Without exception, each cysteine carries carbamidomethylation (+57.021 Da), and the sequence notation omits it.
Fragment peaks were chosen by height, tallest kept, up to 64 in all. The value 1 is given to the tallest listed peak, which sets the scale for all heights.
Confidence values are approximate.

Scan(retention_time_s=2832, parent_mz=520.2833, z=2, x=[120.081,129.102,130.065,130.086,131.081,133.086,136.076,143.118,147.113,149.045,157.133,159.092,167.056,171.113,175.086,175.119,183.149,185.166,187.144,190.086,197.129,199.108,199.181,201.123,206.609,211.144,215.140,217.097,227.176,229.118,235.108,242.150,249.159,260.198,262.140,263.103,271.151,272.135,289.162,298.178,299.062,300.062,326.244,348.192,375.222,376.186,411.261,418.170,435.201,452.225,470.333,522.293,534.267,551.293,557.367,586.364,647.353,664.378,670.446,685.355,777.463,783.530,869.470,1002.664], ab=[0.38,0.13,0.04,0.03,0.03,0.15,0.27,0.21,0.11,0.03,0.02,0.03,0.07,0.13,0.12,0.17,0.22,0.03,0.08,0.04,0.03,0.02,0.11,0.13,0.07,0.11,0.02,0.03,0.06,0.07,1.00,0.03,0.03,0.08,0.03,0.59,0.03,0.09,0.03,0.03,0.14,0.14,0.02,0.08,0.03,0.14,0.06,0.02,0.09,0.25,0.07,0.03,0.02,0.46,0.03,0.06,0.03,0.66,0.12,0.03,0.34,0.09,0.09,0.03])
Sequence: DFLLVYNR, 99%
Formula: C49H74N12O13 | Theoretical neutral mass: 1038.5498 Da | Precursor mass error: +2.1 ppm | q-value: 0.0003 | Protein match: Mitochondrial import inner membrane translocase subunit Tim10 B (TIMM10B, Q9Y5J6) | Location: 16-23 | Organism: Homo sapiens | Stretches of unproven order: D1-F2
Fragment annotation: immonium F (120.081), immonium Y (136.076), y1 (175.119), LL-CO internal (199.181), LL internal (227.176), a2 (235.108), b2 (263.103), y2-H2O (271.151), y2-NH3 (272.135), y2 (289.162), LLV internal (326.244), a3 (348.192), b3 (376.186), y3-NH3 (435.201), y3 (452.225), y4-NH3 (534.267), y4 (551.293), y5-NH3 (647.353), y5 (664.378), y6 (777.463)

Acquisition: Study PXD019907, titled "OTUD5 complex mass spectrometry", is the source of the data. The specimen is from Homo sapiens. Sample details: strain: Hep3B; material: nuclear extract; genotype: stable Flag-OTUD5 overexpression; treatment: bait: Flag-OTUD5; medium: DMEM with 10% FBS; extract: anti-Flag M2 immunoprecipitation. Protease for the digest: trypsin. MS2 spectra: HCD, acquired on Q Exactive HF.